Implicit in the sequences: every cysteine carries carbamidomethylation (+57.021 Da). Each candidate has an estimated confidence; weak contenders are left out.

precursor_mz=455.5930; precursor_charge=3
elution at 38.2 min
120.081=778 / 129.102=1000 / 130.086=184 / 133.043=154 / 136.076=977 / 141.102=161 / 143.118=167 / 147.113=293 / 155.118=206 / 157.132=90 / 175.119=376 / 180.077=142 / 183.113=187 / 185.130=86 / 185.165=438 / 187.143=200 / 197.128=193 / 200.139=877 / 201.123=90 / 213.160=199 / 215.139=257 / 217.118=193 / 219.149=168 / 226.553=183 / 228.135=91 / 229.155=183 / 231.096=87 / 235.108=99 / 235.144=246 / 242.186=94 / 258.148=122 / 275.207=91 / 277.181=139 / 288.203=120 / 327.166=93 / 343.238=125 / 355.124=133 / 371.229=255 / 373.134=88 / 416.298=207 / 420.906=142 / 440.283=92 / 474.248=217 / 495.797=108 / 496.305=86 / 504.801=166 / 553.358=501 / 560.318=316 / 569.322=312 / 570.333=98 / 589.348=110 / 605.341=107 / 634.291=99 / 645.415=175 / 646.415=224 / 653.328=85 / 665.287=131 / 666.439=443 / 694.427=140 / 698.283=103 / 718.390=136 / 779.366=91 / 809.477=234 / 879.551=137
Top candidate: NIEENVIHKLR (confidence 0.99)
Mods: none
Elemental formula: C59H101N19O18
Mass error: -0.0 ppm
Matched intensity: 29%
Source protein: Asp23/Gls24 family envelope stress response protein (Ferpe_0054, H9U9M3)
Species: Fervidobacterium pennivorans
Observed mass: 1363.757 Da
Fragment assignments: 175.12 -> y1 | 200.14 -> a2 | 228.14 -> b2 | 277.18 -> y4^2+ | 288.20 -> y2 | 355.12 -> EEN-H2O internal | 373.13 -> EEN internal | 416.30 -> y3 | 440.28 -> y7^2+ | 495.80 -> y8-H2O^2+ | 504.80 -> y8^2+ | 553.36 -> y4 | 560.32 -> y9-H2O^2+ | 569.32 -> y9^2+ | 666.44 -> y5 | 879.55 -> y7

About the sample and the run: The sample material stems from Fervidobacterium pennivorans DSM 9078. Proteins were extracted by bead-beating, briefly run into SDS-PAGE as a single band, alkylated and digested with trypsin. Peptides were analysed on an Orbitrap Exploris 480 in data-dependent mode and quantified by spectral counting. Recorded for this sample: strain: DSM 9078; genome: CP003260. Peptides were generated by digestion with trypsin. Instrument used: Orbitrap Exploris 480.